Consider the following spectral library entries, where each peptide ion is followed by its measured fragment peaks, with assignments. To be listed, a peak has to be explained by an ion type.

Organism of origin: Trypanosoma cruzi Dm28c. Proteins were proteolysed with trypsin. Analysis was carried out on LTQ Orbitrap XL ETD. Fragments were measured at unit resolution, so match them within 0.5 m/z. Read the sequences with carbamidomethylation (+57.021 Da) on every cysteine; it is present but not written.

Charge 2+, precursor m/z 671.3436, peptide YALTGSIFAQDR
207.03: 6 a2
235.06: 16 b2
348.09: 6 b3
418.15: 14 y3
421.20: 4 a4
431.22: 9 b4-H2O
449.27: 12 b4
478.25: 5 a5
488.36: 8 b5-H2O
489.20: 34 y4
490.25: 10 y4 M+1
506.28: 7 b5
545.34: 30 y10-H2O^2+
554.40: 49 y10^2+
575.23: 19 b6-H2O
593.21: 6 b6
636.33: 100 y5
637.28: 32 y5 M+1
688.40: 17 b7-H2O
689.43: 7 b7-H2O M+1
706.40: 7 b7
749.36: 30 y6
750.47: 9 y6 M+1
835.50: 10 b8-H2O
836.39: 33 y7
837.45: 13 y7 M+1
853.38: 6 b8
875.48: 4 y8-H2O
876.43: 5 y8-NH3
893.43: 85 y8
894.40: 32 y8 M+1
906.59: 7 b9-H2O
924.53: 4 b9
976.51: 8 y9-H2O
994.46: 59 y9
995.47: 27 y9 M+1
1107.49: 16 y10
1108.55: 8 y10 M+1
Confidence: very strong

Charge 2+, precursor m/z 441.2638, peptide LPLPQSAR
183.11: 12 a2
211.10: 17 b2
279.76: 16 y5^2+
324.21: 9 b3
336.18: 11 y6^2+
384.85: 34 y7^2+
461.33: 5 y4
558.36: 100 y5
559.35: 25 y5 M+1
671.43: 22 y6
672.41: 6 y6 M+1
768.44: 6 y7
769.46: 2 y7 M+1
Confidence: very strong

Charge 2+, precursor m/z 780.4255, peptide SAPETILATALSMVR
492.31: 39 y4
605.43: 23 y5
676.45: 37 y6
694.34: 32 b7-H2O
701.69: 100 y13^2+
848.55: 33 y8
866.54: 20 b9-H2O
955.54: 12 b10
961.61: 40 y9
962.53: 16 y9 M+1
1068.70: 12 b11
1074.55: 13 y10
1155.71: 11 b12
Confidence: very strong

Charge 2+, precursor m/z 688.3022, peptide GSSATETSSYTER
405.32: 63 y3
515.36: 43 b6-H2O
568.24: 59 y4
616.31: 55 b7-H2O or y11^2+
655.54: 45 y5
742.51: 100 y6
843.45: 80 y7
844.55: 47 y7 M+1
972.60: 44 y8
Confidence: very strong

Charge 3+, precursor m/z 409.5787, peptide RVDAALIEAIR
175.07: 6 y1
257.15: 3 b5^2+
288.17: 12 y2
301.21: 42 y5^2+
313.71: 10 b6^2+
357.57: 26 y6^2+
359.26: 33 y3
360.20: 6 y3 M+1
370.33: 56 b7^2+
434.83: 28 b8^2+
442.19: 2 b4
470.33: 21 b9^2+ or y4-H2O
488.30: 100 y4
489.26: 18 y4 M+1
513.31: 37 b5
514.30: 7 b5 M+1
535.54: 37 y10^2+
601.35: 28 y5
602.40: 12 y5 M+1
626.37: 82 b6
627.37: 22 b6 M+1
714.48: 3 y6
739.43: 10 b7
740.53: 3 b7 M+1
Confidence: very strong

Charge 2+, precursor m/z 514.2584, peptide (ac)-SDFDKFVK
147.01: 6 y1
227.07: 11 b2-H2O
246.17: 8 y2
364.17: 4 a3
375.32: 7 y3-H2O
392.28: 75 y6^2+ or b3
449.85: 100 y7^2+
489.24: 8 b4-H2O
521.36: 49 y4
522.39: 11 y4 M+1
617.36: 7 b5-H2O
635.22: 11 b5
636.32: 71 y5
637.35: 24 y5 M+1
764.32: 14 b6-H2O
782.36: 23 b6
783.38: 42 y6
784.39: 13 y6 M+1
853.46: 4 a7
863.40: 10 b7-H2O
880.49: 6 y7-H2O
881.39: 35 b7
882.36: 11 b7 M+1
898.46: 20 y7
899.47: 15 y7 M+1
Confidence: very strong